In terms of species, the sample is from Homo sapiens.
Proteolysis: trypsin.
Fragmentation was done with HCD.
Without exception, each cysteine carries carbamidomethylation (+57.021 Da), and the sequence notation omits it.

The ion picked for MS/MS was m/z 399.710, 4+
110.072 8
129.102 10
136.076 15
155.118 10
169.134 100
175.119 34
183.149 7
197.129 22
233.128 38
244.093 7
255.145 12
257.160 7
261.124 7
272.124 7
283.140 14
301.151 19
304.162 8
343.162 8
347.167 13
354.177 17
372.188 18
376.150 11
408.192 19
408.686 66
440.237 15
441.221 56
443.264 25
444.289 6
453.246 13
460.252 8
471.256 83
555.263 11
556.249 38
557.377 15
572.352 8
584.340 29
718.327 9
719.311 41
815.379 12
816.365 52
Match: KGDVALPVPYDHQ(deam)R
Match confidence: confident
Chemical formula: C71H110N20O22; Calculated mass: 1594.8104 Da; Bonds covered: 9 of 13; From protein: Platelet-derived growth factor receptor beta (PDGFRB, P09619); Observed mass: 1594.811 Da
Marked peaks: 175.119 y1; 304.162 y2; 441.221 y3; 556.249 y4; 719.311 y5; 816.365 y6; 408.686 y6(2+); 301.151 b3; 471.256 b5; 584.340 b6; 283.140 b3-H2O; 453.246 b5-H2O; 443.264 a5; 169.134 internal PV-CO; 197.129 internal PV; 233.128 internal PY-CO; 261.124 internal PY; 272.124 internal GDV; 343.162 internal GDVA; 376.150 internal PYD; 110.072 H immonium; 136.076 Y immonium